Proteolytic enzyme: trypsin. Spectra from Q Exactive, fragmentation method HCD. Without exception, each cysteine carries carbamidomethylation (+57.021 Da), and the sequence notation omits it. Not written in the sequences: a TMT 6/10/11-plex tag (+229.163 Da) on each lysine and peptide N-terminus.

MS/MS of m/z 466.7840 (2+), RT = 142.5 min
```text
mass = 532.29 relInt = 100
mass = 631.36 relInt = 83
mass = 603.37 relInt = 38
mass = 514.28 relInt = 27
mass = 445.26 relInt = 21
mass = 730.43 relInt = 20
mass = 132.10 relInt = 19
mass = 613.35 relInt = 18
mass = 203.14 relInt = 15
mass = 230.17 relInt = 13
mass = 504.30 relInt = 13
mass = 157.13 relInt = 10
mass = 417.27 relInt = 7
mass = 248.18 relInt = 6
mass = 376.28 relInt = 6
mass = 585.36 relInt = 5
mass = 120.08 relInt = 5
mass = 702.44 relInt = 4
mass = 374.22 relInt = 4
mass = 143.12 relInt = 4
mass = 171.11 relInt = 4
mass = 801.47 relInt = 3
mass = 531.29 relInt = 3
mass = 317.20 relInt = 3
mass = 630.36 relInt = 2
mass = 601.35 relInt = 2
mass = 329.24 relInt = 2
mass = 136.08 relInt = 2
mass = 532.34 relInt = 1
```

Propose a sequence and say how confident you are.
{"SGASVVAI": 0.99}

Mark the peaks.
132.10 -> y(1) | 203.14 -> y(2) | 317.20 -> b(1) | 374.22 -> b(2) | 445.26 -> b(3) | 532.29 -> b(4) | 631.36 -> b(5) | 730.43 -> b(6) | 801.47 -> b(7) | 514.28 -> b(4)-18 | 613.35 -> b(5)-18 | 417.27 -> a(3) | 504.30 -> a(4) | 603.37 -> a(5) | 702.44 -> a(6) | 143.12 -> int. VA-28 | 171.11 -> int. VA | 230.17 -> tag ion

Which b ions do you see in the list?
b1, b2, b3, b4, b5, b6 and b7.

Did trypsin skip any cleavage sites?
Zero.